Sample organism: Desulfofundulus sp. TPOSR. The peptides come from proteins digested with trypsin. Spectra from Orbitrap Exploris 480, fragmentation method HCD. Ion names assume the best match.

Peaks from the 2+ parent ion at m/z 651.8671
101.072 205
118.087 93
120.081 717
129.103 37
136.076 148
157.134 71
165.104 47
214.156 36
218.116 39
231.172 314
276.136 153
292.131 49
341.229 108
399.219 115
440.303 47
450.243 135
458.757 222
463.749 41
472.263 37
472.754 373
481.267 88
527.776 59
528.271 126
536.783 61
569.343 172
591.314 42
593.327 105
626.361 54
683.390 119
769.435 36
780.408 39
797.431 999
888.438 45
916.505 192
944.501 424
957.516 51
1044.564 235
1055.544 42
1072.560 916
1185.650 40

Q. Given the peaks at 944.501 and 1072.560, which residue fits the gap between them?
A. Observed difference: 128.059. Matching residue: glutamine (Q). Residue mass: 128.059.

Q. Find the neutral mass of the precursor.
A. The value is 1301.720 Da, the product of (m/z − 1.00728) and 2.

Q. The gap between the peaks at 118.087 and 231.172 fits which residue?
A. The spacing of 113.085 matches leucine or isoleucine (L/I), whose residue mass is 113.084.

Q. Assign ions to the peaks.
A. 101.07 -> imm Q, 118.09 -> y1, 120.08 -> imm F, 157.13 -> a2, 231.17 -> y2, 276.14 -> internal FQ, 341.23 -> b3, 399.22 -> b8++, 440.30 -> b4, 463.75 -> b9-H2O++, 472.75 -> b9++, 527.78 -> b10-H2O++, 528.27 -> b10-NH3++, 536.78 -> b10++, 569.34 -> b5, 593.33 -> b11++, 626.36 -> b6, 683.39 -> b7, 769.44 -> a8, 780.41 -> b8-NH3, 797.43 -> b8, 916.51 -> a9, 944.50 -> b9, 1044.56 -> a10, 1072.56 -> b10, 1185.65 -> b11

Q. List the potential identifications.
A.
#1 AIRVEGGNFQLV 99%

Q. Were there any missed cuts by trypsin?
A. 1, on the C-terminal side of R3.